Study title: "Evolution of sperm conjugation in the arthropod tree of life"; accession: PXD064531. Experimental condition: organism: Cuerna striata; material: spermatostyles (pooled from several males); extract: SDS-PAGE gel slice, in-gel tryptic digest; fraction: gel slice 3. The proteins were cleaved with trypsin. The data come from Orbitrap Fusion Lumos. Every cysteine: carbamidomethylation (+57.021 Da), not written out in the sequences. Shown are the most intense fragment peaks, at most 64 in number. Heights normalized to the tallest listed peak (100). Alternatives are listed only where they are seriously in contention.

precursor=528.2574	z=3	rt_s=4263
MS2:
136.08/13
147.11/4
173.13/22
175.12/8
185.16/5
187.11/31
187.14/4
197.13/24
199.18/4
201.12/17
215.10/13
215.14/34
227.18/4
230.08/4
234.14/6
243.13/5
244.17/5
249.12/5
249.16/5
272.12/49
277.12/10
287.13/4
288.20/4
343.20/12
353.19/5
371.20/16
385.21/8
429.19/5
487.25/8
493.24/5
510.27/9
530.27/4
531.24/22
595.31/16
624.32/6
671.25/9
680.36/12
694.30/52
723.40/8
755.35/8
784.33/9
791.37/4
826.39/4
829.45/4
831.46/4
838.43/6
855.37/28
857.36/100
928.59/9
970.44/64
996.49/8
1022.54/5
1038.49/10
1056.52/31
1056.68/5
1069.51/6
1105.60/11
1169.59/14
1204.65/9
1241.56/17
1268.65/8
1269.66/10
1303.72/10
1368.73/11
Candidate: EIVGDVLYYCHSK (prob. 0.99)
Modifications: only the fixed ones
Chemical formula: C71H107N17O22S
Theoretical neutral mass: 1581.7497 Da
Explained intensity: 53%
Protein: Cystatin domain-containing protein (g.24087, A0A1B6F5A4)
Fragment assignments:
ion	m/z
y1	147.11
y2	234.14
y3	371.20
y4	531.24
y5	694.30
y6	857.36
y6++	429.19
y7	970.44
y8	1069.51
y10	1241.56
b2	243.13
y3-H2O	353.19
b6-H2O	595.31
a2	215.14
internal DV-CO	187.11
internal DV	215.10
internal VGD	272.12
internal IVGD	385.21
Imm-Y	136.08